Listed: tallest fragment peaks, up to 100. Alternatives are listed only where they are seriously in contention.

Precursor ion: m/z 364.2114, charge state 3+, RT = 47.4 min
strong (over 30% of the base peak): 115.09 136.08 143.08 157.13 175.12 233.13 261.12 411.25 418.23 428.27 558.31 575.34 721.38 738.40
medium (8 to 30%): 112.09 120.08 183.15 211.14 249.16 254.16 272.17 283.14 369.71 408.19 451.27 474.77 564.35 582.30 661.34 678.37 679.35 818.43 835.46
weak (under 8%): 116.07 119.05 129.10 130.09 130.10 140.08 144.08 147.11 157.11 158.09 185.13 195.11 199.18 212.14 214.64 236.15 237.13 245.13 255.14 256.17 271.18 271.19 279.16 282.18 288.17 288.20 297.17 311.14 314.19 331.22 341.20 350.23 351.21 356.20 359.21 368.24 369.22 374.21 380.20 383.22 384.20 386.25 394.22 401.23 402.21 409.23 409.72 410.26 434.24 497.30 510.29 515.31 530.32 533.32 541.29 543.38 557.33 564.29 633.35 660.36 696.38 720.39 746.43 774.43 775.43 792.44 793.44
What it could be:
#1 AALPYFPRR | firm, 99%
Error: +3.7 ppm
Cleavages seen: 8 of 8
Protein: Olfactomedin-like protein 3 (OLFML3, Q9NRN5)
Species: Homo sapiens
Observed mass: 1089.612 Da
Order not shown by the fragments: none
Ions assigned: 175.12 (y1), 233.13 (internal PY-CO), 418.23 (y6++), 115.09 (a2), 261.12 (internal PY), 428.27 (y3), 143.08 (b2), 721.38 (y5-NH3), 558.31 (y4-NH3), 136.08 (imm(Y)), 738.40 (y5), 575.34 (y4), 411.25 (y3-NH3), 157.13 (internal AL-CO), 254.16 (internal PR), 835.46 (y6), 211.14 (internal LP), 120.08 (imm(F)), 474.77 (y7++), 369.71 (y5++), 661.34 (internal PYFPR), 112.09 (imm(R-NH3)), 183.15 (internal LP-CO), 818.43 (y6-NH3), 283.14 (internal YF-CO), 408.19 (internal PYF), 401.23 (internal FPR), 564.29 (internal YFPR), 288.17 (y4++), 409.72 (y6-NH3++), 185.13 (internal AL), 410.26 (y3-H2O), 157.11 (y1-H2O), 256.17 (b3), 158.09 (y1-NH3), 510.29 (y8++), 374.21 (internal LPY), 311.14 (internal YF), 557.33 (y4-H2O), 214.64 (y3++), 245.13 (internal FP), 331.22 (y2), 279.16 (y6+++), 282.18 (internal ALP), 314.19 (y2-NH3)

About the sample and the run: Taxon: Homo sapiens. Conditions of this sample: clinical group: histologically normal; time: adult; material: rectum; extract: basic reversed-phase peptide fractionation; method: basic reversed-phase fractionation, LTQ Orbitrap Elite; fraction: 17. The digesting enzyme was trypsin. How were the ions fragmented? By HCD.